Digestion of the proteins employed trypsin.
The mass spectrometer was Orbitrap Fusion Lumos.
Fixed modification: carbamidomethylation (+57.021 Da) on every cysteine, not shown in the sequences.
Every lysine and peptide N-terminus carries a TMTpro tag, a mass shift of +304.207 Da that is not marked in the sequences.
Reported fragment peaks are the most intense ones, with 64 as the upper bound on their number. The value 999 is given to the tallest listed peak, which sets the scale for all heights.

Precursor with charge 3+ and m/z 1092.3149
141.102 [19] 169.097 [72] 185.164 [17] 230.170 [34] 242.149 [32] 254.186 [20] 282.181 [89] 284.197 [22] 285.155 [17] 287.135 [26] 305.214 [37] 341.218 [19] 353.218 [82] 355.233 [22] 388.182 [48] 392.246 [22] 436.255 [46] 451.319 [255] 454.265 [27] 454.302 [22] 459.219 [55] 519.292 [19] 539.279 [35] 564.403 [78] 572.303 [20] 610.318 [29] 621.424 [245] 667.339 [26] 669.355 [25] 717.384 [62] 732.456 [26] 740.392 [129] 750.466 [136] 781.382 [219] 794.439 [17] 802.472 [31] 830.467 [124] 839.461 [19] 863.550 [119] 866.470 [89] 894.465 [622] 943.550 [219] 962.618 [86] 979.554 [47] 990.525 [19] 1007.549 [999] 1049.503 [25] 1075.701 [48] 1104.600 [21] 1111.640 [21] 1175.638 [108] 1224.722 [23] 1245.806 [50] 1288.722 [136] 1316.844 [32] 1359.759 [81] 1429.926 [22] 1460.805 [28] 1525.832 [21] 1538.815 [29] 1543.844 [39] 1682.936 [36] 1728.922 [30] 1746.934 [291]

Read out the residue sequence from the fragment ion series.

Neutral mass 3273.923 Da (precursor m/z 1092.3149, 3+).

y ladder (C-terminus first), start = water + proton (19.018):
y1 451.319: +432.301 = K(+304.21)
y2 564.403: +113.084 = L/I
y3 621.424: +57.021 = G
y4 750.466: +129.042 = E
y5 863.550: +113.084 = L/I
y6 962.618: +99.068 = V
y7 1075.701: +113.083 = L/I
y9 1245.806: +170.105 = perhaps A + V, or G + L/I (order unknown)
y10 1316.844: +71.038 = A
y11 1429.926: +113.082 = L/I
What remains between the final y ion and the whole peptide (MH+)? 1845.00 = unidentified residues

b ladder from the N-terminus, baseline proton = 1.007:
b1 392.246: +391.239 = S with the terminal +304.21
b2 539.279: +147.033 = M(+15.99)
b3 610.318: +71.039 = A
b4 667.339: +57.021 = G
b5 781.382: +114.043 = N
b6 894.465: +113.083 = L/I
b7 1007.549: +113.084 = L/I
b8 1104.600: +97.051 = P
b9 1175.638: +71.038 = A
b10 1288.722: +113.084 = L/I
b11 1359.759: +71.037 = A
b12 1460.805: +101.046 = T
b ion 1746.934: +286.129 = unidentified residues

Between the cleavages of b 1746.934 and y 1429.926, by the precursor mass: 99.08 = V

Reading, N- to C-terminus: SM[Oxidation]AGNLLPALAT[gap 286.129]VLA[gap 170.105]LVLEGLK (unresolved stretches are given as masses). Any L could be I.

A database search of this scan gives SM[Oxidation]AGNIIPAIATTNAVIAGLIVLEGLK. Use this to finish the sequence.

286.129 Da is TNA, whose residues add up to 286.128.
170.105 Da is GL, whose residues add up to 170.106.
Whole peptide: calculated 3273.923 Da, measured 3273.923.

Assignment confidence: confident, 99%
Annotated peaks: int PA-CO 141.10, int PA 169.10, int IAG 242.15, int IPA 282.18, int AVI 284.20, int GNI 285.16, int TNA 287.14, tag ion 305.21, int NII 341.22, int PAIA 353.22, int AVIA 355.23, int ATTN 388.18, b1 392.25, y1 451.32, int PAIAT 454.27, b2 539.28, y2 564.40, b3 610.32, y3 621.42, b4 667.34, b5-CH4SO 717.38, y4-H2O 732.46, y4 750.47, b5 781.38, b6-CH4SO 830.47, y5 863.55, a6 866.47, b6 894.47, b7-CH4SO 943.55, y6 962.62, a7 979.55, b7-NH3 990.53, b7 1007.55, y7 1075.70, b8 1104.60, b9-CH4SO 1111.64, b9 1175.64, b10-CH4SO 1224.72, y9 1245.81, b10 1288.72, y10 1316.84, b11 1359.76, y11 1429.93, b12 1460.81, b13-H2O 1543.84, b15-CH4SO 1682.94, b15-H2O 1728.92, b15 1746.93